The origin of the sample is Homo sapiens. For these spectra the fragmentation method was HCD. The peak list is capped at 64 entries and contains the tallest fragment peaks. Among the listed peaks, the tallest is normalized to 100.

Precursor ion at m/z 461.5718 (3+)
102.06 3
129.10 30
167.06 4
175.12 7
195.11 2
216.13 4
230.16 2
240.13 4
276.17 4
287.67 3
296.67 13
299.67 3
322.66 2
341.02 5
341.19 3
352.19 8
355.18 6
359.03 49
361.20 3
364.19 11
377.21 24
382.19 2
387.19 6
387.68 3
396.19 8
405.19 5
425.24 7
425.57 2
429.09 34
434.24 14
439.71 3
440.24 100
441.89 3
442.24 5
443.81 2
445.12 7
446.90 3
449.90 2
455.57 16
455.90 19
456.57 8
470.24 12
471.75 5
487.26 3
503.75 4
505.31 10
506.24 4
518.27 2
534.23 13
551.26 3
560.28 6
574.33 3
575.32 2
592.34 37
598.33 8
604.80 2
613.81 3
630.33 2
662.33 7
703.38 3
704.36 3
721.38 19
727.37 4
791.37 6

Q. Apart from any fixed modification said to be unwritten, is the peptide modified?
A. Yes, this peptide carries oxidation on M3.

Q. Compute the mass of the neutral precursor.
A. The m/z less the proton mass (1.00728), all multiplied by 3, is 1381.694 Da.

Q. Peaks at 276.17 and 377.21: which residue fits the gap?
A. The observed gap, 101.04, agrees with the residue mass of threonine (T), 101.05.

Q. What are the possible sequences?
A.
1) RTM[+15.9949]EKESKTTR (prob. 99%)

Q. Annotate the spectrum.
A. 175.12: y_1+ +R | 276.17: y_2+ +T | 377.21: y_3+ +T | 505.31: y_4+ +K | 592.34: y_5+ +S | 296.67: y_5++ | 721.38: y_6+ +E | 361.20: y_6++ | 425.24: y_7++ +K | 613.81: y_10++ +TM[+15.9949]E | 405.19: b_3+ +RTM[+15.9949] | 534.23: b_4+ +E | 662.33: b_5+ +K | 791.37: b_6+ +E | 396.19: b_6++ | 439.71: b_7++ +S | 503.75: b_8++ +K | 604.80: b_10++ +TT | 574.33: y_5-H2O+ | 575.32: y_5-NH3+ | 287.67: y_5-H2O++ | 703.38: y_6-H2O+ | 704.36: y_6-NH3+ | 352.19: y_6-H2O++ | 341.19: b_3-CH4SO+ | 387.19: b_3-H2O+ | 470.24: b_4-CH4SO+ | 598.33: b_5-CH4SO+ | 322.66: b_5-H2O++ | 727.37: b_6-CH4SO+ | 230.16: a_2+ | 506.24: a_4+ | 440.24: prec-CH4SO+++ | 455.57: prec-H2O+++ | 455.90: prec-NH3+++ | 216.13: internal-SK | 102.06: Imm-E